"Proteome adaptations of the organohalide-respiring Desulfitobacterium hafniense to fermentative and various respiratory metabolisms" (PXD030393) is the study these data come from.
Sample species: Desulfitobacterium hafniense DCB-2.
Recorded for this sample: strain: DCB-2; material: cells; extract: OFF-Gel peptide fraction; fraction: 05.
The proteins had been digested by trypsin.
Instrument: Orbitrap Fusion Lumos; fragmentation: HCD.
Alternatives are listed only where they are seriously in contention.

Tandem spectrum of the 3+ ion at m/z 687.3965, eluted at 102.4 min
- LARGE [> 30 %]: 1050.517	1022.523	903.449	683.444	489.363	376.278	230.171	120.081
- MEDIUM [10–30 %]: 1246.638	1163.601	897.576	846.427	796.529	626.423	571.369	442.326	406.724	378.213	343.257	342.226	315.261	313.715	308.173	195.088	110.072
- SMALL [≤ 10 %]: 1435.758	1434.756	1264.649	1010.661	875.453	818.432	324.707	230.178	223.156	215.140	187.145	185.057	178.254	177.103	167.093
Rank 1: [+229.1629]-IVEDC[+57.0215]GFLTIGHLK[+229.1629] (near certain, 99%)
Mass error: +6.5 ppm
Explained intensity: 94%
From protein: Extracellular solute-binding protein family 5 (Dhaf_0337, B8G0Y5)
Position in protein: 478-491
Taxon: Desulfitobacterium hafniense
Measured neutral mass: 2059.168 Da
Fragment matches: [(110.07, "imm(H)"), (120.08, "imm(F)"), (167.09, "internal GH-CO"), (187.15, "internal LT-CO"), (195.09, "internal GH"), (215.14, "internal LT"), (230.17, "whole tag"), (308.17, "internal IGH"), (313.72, "y3^2+"), (315.26, "a1"), (342.23, "y4^2+"), (343.26, "b1"), (376.28, "y1"), (442.33, "b2"), (489.36, "y2"), (571.37, "b3"), (626.42, "y3"), (683.44, "y4"), (796.53, "y5"), (818.43, "a5"), (846.43, "b5"), (875.45, "a6"), (897.58, "y6"), (903.45, "b6"), (1010.66, "y7"), (1022.52, "a7"), (1050.52, "b7"), (1163.60, "b8"), (1246.64, "b9-H2O"), (1264.65, "b9"), (1434.76, "b11"), (1435.76, "b11 isotope")]